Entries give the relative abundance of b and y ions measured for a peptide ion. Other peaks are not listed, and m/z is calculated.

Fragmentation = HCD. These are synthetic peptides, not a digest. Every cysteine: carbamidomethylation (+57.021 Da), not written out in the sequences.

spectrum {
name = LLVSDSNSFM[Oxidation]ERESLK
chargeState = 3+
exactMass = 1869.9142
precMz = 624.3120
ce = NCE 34
| Product m/z | abundance | ion |
| :-: | :-: | :-: |
| 147.11 | 47 | y1 |
| 227.18 | 100 | b2 |
| 260.20 | 10 | y2 |
| 326.24 | 2 | b3 |
| 347.23 | 10 | y3 |
| 476.27 | 3 | y4 |
| 528.26 | 3 | y8(2+) |
| 571.78 | 7 | y9(2+) |
| 615.33 | 12 | b6 |
| 628.80 | 3 | y10(2+) |
| 632.37 | 12 | y5 |
| 672.32 | 27 | y11(2+) |
| 698.33 | 15 | b12(2+) |
| 729.83 | 14 | y12(2+) |
| 761.42 | 14 | y6 |
| 773.35 | 59 | y13(2+) |
| 822.88 | 56 | y14(2+) |
| 879.42 | 5 | y15(2+) |
| 908.45 | 10 | y7 |
| 1055.52 | 12 | y8 |
| 1142.55 | 10 | y9 |
| 1256.59 | 5 | y10 |
| 1343.63 | 7 | y11 |
| 1395.66 | 5 | b12 |
}

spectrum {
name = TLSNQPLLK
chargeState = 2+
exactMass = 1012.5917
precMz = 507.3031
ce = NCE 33
| Product m/z | abundance | ion |
| :-: | :-: | :-: |
| 147.11 | 36 | y1 |
| 215.14 | 36 | b2 |
| 260.20 | 23 | y2 |
| 373.28 | 2 | y3 |
| 470.33 | 72 | y4 |
| 544.27 | 2 | b5 |
| 598.39 | 4 | y5 |
| 712.44 | 11 | y6 |
| 799.47 | 100 | y7 |
| 912.55 | 4 | y8 |
}

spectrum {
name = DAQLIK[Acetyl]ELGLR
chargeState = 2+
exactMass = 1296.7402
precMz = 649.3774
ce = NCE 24
| Product m/z | abundance | ion |
| :-: | :-: | :-: |
| 175.12 | 11 | y1 |
| 187.07 | 11 | b2 |
| 288.20 | 19 | y2 |
| 315.13 | 54 | b3 |
| 345.22 | 47 | y3 |
| 379.23 | 1 | y6(2+) |
| 428.21 | 60 | b4 |
| 435.77 | 5 | y7(2+) |
| 458.31 | 17 | y4 |
| 492.32 | 8 | y8(2+) |
| 541.30 | 31 | b5 |
| 556.35 | 25 | y9(2+) |
| 587.35 | 39 | y5 |
| 591.86 | 2 | y10(2+) |
| 711.40 | 17 | b6 |
| 757.46 | 100 | y6 |
| 840.45 | 13 | b7 |
| 870.54 | 73 | y7 |
| 953.53 | 15 | b8 |
| 983.62 | 52 | y8 |
| 1010.55 | 10 | b9 |
| 1111.68 | 3 | y9 |
| 1123.64 | 3 | b10 |
}

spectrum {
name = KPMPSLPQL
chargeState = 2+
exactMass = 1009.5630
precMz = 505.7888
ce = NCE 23
| Product m/z | abundance | ion |
| :-: | :-: | :-: |
| 132.10 | 11 | y1 |
| 226.15 | 4 | b2 |
| 260.16 | 5 | y2 |
| 357.21 | 42 | y3 |
| 376.21 | 8 | b7(2+) |
| 440.24 | 19 | b8(2+) |
| 541.28 | 2 | b5 |
| 654.36 | 100 | b6 |
| 751.42 | 7 | b7 |
| 785.42 | 2 | y7 |
| 879.48 | 24 | b8 |
}

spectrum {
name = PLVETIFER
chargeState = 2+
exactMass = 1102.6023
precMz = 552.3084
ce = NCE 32
| Product m/z | abundance | ion |
| :-: | :-: | :-: |
| 175.12 | 13 | y1 |
| 211.14 | 76 | b2 |
| 304.16 | 2 | y2 |
| 310.21 | 13 | b3 |
| 439.26 | 6 | b4 |
| 451.23 | 8 | y3 |
| 540.30 | 2 | b5 |
| 564.31 | 9 | y4 |
| 665.36 | 28 | y5 |
| 794.40 | 52 | y6 |
| 893.47 | 100 | y7 |
| 1006.56 | 32 | y8 |
}

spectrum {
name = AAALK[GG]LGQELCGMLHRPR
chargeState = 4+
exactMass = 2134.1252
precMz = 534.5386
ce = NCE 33
| Product m/z | abundance | ion |
| :-: | :-: | :-: |
| 143.08 | 36 | b2 |
| 175.12 | 4 | y1 |
| 214.12 | 17 | b3 |
| 272.17 | 6 | y2 |
| 327.20 | 4 | b4 |
| 428.27 | 5 | y3 |
| 433.74 | 14 | y7(2+) |
| 434.26 | 3 | b8(2+) |
| 513.76 | 47 | y8(2+) |
| 565.33 | 2 | y4 |
| 570.30 | 35 | y9(2+) |
| 603.65 | 30 | y14(3+) |
| 634.82 | 37 | y10(2+) |
| 665.02 | 5 | y16(3+) |
| 688.70 | 4 | y17(3+) |
| 698.85 | 17 | y11(2+) |
| 727.36 | 100 | y12(2+) |
| 783.90 | 95 | y13(2+) |
| 867.50 | 3 | b8 |
| 904.97 | 27 | y14(2+) |
| 961.51 | 3 | y15(2+) |
}

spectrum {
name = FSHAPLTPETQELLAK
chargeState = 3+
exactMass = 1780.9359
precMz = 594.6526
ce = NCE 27
| Product m/z | abundance | ion |
| :-: | :-: | :-: |
| 147.11 | 5 | y1 |
| 218.15 | 7 | y2 |
| 327.17 | 1 | b6(2+) |
| 331.23 | 4 | y3 |
| 372.17 | 7 | b3 |
| 377.70 | 9 | b7(2+) |
| 401.74 | 3 | y7(2+) |
| 426.22 | 3 | b8(2+) |
| 443.20 | 25 | b4 |
| 444.32 | 4 | y4 |
| 490.75 | 2 | b9(2+) |
| 514.78 | 100 | y9(2+) |
| 540.26 | 2 | b5 |
| 541.27 | 2 | b10(2+) |
| 565.31 | 5 | y10(2+) |
| 573.36 | 7 | y5 |
| 653.34 | 15 | b6 |
| 669.82 | 1 | b12(2+) |
| 701.42 | 9 | y6 |
| 754.39 | 31 | b7 |
| 802.47 | 26 | y7 |
| 931.51 | 11 | y8 |
| 980.48 | 2 | b9 |
| 1028.56 | 31 | y9 |
}

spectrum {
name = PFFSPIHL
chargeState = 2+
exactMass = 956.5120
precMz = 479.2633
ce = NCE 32
| Product m/z | abundance | ion |
| :-: | :-: | :-: |
| 132.10 | 9 | y1 |
| 245.13 | 31 | b2 |
| 269.16 | 100 | y2 |
| 382.24 | 6 | y3 |
| 392.20 | 4 | b3 |
| 413.72 | 2 | b7(2+) |
| 479.23 | 11 | b4 |
| 479.30 | 43 | y4 |
| 566.33 | 19 | y5 |
| 576.28 | 10 | b5 |
| 689.37 | 7 | b6 |
| 713.40 | 29 | y6 |
| 860.47 | 25 | y7 |
}

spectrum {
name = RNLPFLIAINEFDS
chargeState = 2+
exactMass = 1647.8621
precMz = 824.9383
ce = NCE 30
| Product m/z | abundance | ion |
| :-: | :-: | :-: |
| 106.05 | 2 | y1 |
| 221.08 | 12 | y2 |
| 271.15 | 3 | b2 |
| 368.15 | 12 | y3 |
| 384.24 | 17 | b3 |
| 427.77 | 27 | b7(2+) |
| 463.28 | 33 | b8(2+) |
| 497.19 | 3 | y4 |
| 519.83 | 7 | b9(2+) |
| 611.23 | 7 | y5 |
| 628.36 | 14 | b5 |
| 641.37 | 34 | b11(2+) |
| 724.31 | 3 | y6 |
| 741.44 | 50 | b6 |
| 795.35 | 4 | y7 |
| 854.52 | 100 | b7 |
| 925.56 | 72 | b8 |
| 1038.65 | 51 | b9 |
| 1152.69 | 17 | b10 |
| 1281.73 | 37 | b11 |
| 1428.80 | 4 | b12 |
}

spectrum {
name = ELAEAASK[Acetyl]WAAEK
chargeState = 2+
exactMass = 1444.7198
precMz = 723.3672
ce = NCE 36
| Product m/z | abundance | ion |
| :-: | :-: | :-: |
| 147.11 | 58 | y1 |
| 243.13 | 97 | b2 |
| 276.16 | 20 | y2 |
| 314.17 | 45 | b3 |
| 347.19 | 71 | y3 |
| 418.23 | 85 | y4 |
| 604.31 | 95 | y5 |
| 774.41 | 44 | y6 |
| 861.45 | 88 | y7 |
| 932.48 | 100 | y8 |
| 1003.52 | 79 | y9 |
| 1132.56 | 35 | y10 |
| 1203.60 | 44 | y11 |
}

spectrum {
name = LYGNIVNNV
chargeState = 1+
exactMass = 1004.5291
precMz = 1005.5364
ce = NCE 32
| Product m/z | abundance | ion |
| :-: | :-: | :-: |
| 232.13 | 11 | y2 |
| 277.15 | 37 | b2 |
| 334.18 | 12 | b3 |
| 346.17 | 13 | y3 |
| 445.24 | 7 | y4 |
| 448.22 | 100 | b4 |
| 558.32 | 2 | y5 |
| 561.30 | 50 | b5 |
| 660.37 | 15 | b6 |
| 729.39 | 6 | y7 |
| 774.41 | 5 | b7 |
| 888.46 | 3 | b8 |
}

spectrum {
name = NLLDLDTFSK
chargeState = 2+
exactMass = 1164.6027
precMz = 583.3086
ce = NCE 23
| Product m/z | abundance | ion |
| :-: | :-: | :-: |
| 147.11 | 3 | y1 |
| 228.13 | 59 | b2 |
| 234.14 | 2 | y2 |
| 341.22 | 25 | b3 |
| 381.21 | 2 | y3 |
| 456.25 | 6 | b4 |
| 469.75 | 3 | y8(2+) |
| 482.26 | 3 | y4 |
| 526.29 | 6 | y9(2+) |
| 569.33 | 2 | b5 |
| 597.29 | 9 | y5 |
| 710.37 | 11 | y6 |
| 825.40 | 57 | y7 |
| 938.48 | 100 | y8 |
}

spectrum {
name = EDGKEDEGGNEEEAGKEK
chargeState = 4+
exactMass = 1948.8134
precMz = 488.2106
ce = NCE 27
| Product m/z | abundance | ion |
| :-: | :-: | :-: |
| 147.11 | 3 | y1 |
| 245.08 | 8 | b2 |
| 266.66 | 4 | y5(2+) |
| 276.16 | 5 | y2 |
| 331.18 | 3 | y6(2+) |
| 345.16 | 5 | y9(3+) |
| 364.17 | 2 | y10(3+) |
| 383.18 | 7 | y11(3+) |
| 395.70 | 8 | y7(2+) |
| 404.25 | 1 | y3 |
| 430.19 | 4 | b4 |
| 460.22 | 15 | y8(2+) |
| 461.27 | 10 | y4 |
| 517.24 | 26 | y9(2+) |
| 532.31 | 15 | y5 |
| 545.75 | 34 | y10(2+) |
| 550.25 | 2 | y15(3+) |
| 559.24 | 4 | b5 |
| 569.26 | 22 | y16(3+) |
| 574.26 | 100 | y11(2+) |
| 580.72 | 3 | b11(2+) |
| 607.60 | 10 | y17(3+) |
| 638.79 | 9 | y12(2+) |
| 661.35 | 13 | y6 |
| 696.30 | 2 | y13(2+) |
| 760.82 | 3 | y14(2+) |
| 790.39 | 8 | y7 |
| 919.44 | 3 | y8 |
}

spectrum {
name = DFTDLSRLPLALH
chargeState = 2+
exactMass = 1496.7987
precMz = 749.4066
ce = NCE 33
| Product m/z | abundance | ion |
| :-: | :-: | :-: |
| 156.08 | 100 | y1 |
| 263.10 | 7 | b2 |
| 269.16 | 18 | y2 |
| 340.20 | 7 | y3 |
| 364.15 | 2 | b3 |
| 418.20 | 2 | b7(2+) |
| 453.28 | 1 | y4 |
| 474.74 | 1 | b8(2+) |
| 479.18 | 3 | b4 |
| 510.32 | 3 | y9(2+) |
| 523.27 | 3 | b9(2+) |
| 550.33 | 6 | y5 |
| 579.81 | 1 | b10(2+) |
| 615.33 | 2 | b11(2+) |
| 618.36 | 3 | y11(2+) |
| 663.42 | 1 | y6 |
| 691.89 | 4 | y12(2+) |
| 835.39 | 5 | b7 |
| 906.55 | 3 | y8 |
| 948.48 | 5 | b8 |
| 1019.64 | 2 | y9 |
| 1134.66 | 2 | y10 |
| 1158.62 | 4 | b10 |
| 1229.65 | 12 | b11 |
| 1235.71 | 2 | y11 |
| 1342.74 | 12 | b12 |
}